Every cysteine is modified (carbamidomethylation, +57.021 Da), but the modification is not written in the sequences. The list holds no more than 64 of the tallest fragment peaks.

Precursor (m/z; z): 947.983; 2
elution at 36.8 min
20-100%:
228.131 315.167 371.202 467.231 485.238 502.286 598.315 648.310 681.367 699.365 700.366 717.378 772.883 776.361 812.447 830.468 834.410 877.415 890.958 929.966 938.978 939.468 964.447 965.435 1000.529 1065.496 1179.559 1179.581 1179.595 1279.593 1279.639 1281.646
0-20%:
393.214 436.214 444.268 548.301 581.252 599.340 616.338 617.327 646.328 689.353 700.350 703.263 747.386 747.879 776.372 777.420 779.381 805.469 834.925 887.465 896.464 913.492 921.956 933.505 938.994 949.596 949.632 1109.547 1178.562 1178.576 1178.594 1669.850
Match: NLSSTLTLTSTQYNSHK
Reliability: 99%
Not ruled out: none close
Elemental formula: C80H131N23O30 | Matched intensity: 53% | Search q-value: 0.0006 | Residues whose order the peaks leave open: T5-L6, S15-K17
Ions assigned:
- 228.131: b2
- 315.167: b3
- 371.202: y3
- 467.231: y4-H2O
- 485.238: y4
- 598.315: b6-H2O
- 616.338: b6
- 648.310: y5
- 699.365: b7-H2O
- 700.350: b7-NH3
- 717.378: b7
- 747.386: y13^2
- 776.372: y6
- 812.447: b8-H2O
- 830.468: b8
- 834.410: y15^2
- 877.415: y7
- 890.958: y16^2
- 913.492: b9-H2O
- 938.978: precursor-H2O^2
- 939.468: precursor-NH3^2
- 964.447: y8
- 1000.529: b10-H2O
- 1065.496: y9
- 1178.576: y10
- 1279.639: y11

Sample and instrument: The sample was obtained from Candidatus Lokiarchaeum ossiferum. Sample conditions: material: formaldehyde-crosslinked cell lysate; treatment: anti-Lokiactin antibody pull-down; extract: immunoprecipitation, on-bead digest. The protease used was trypsin. The peptides were measured on timsTOF HT.